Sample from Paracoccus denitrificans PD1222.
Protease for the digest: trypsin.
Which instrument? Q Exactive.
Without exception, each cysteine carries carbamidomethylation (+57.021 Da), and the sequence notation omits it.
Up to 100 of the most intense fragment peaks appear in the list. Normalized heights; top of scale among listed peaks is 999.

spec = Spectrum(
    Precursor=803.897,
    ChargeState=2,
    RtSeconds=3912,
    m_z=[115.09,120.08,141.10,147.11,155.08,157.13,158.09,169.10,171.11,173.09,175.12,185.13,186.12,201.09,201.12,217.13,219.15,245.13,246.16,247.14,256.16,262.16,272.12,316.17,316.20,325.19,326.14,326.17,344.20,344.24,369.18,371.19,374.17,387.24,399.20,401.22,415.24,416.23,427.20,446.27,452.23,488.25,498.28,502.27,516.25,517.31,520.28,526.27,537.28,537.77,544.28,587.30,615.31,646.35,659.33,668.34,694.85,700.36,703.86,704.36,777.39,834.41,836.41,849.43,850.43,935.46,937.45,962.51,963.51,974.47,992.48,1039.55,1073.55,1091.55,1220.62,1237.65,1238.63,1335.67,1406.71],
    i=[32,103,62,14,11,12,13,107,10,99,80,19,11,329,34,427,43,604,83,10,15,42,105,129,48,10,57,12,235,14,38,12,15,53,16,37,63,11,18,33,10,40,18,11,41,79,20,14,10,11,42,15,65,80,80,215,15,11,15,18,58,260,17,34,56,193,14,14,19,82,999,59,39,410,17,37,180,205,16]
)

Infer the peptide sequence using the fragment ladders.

The neutral mass calculated from the precursor m/z 803.897 and charge 2+ is 1605.779 Da.

y ions: C-terminus first, starting mass water plus a proton (19.018):
y1 175.12: +156.10 = R
y2 246.16: +71.04 = A
y4 446.27: +200.11 = a gap that could be L/I + S, or T + V
y5 517.31: +71.04 = A
y6 646.35: +129.04 = E
y7 777.39: +131.04 = M
y8 834.41: +57.02 = G
y9 935.46: +101.05 = T
y10 992.48: +57.02 = G
y11 1091.55: +99.07 = V
y12 1238.63: +147.08 = F
y13 1335.67: +97.04 = P
y14 1406.71: +71.04 = A
Step from the last y ion to MH+: 200.08 = a gap that could be A + E

b-ion ladder, read starting at the N-terminus, from a single proton (1.007):
b2 201.09: +200.08 = a gap that could be A + E
b3 272.12: +71.03 = A
b4 369.18: +97.06 = P
b5 516.25: +147.07 = F
b6 615.31: +99.06 = V

Putting the steps together: (200.08 Da)APFVGTGMEA(200.11 Da)AR. This is not a full sequence.

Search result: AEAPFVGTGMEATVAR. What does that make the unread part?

Gap 200.08 -> AE (200.080)
Gap 200.11 -> TV (200.116)
Peptide mass: 1605.782 Da (calculated).

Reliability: firm
Peak assignments:
992.48: y10
245.13: int(PF)
217.13: int(PF-CO)
1091.55: y11
201.09: b2
834.41: y8
344.20: int(PFV)
668.34: y13 2+
1335.67: y13
935.46: y9
1238.63: y12
316.17: int(APF)
169.10: int(AP)
272.12: b3
120.08: immonium F
173.09: a2
246.16: y2
974.47: y10-H2O
659.33: y13-H2O 2+
646.35: y6
175.12: y1
517.31: y5
615.31: b6
415.24: int(APFV)
141.10: int(AP-CO)
777.39: y7
219.15: int(FV-CO)
516.25: b5
488.25: a5
1073.55: y11-H2O
369.18: b4
401.22: int(PFVG)
201.12: int(TV)
446.27: y4
704.36: y14 2+ 13C
1220.62: y12-H2O
1406.71: y14
703.86: y14 2+
694.85: y14-H2O 2+
158.09: y1-NH3
502.27: int(PFVGT)
247.14: int(FV)
537.28: y11-H2O 2+
171.11: int(VA)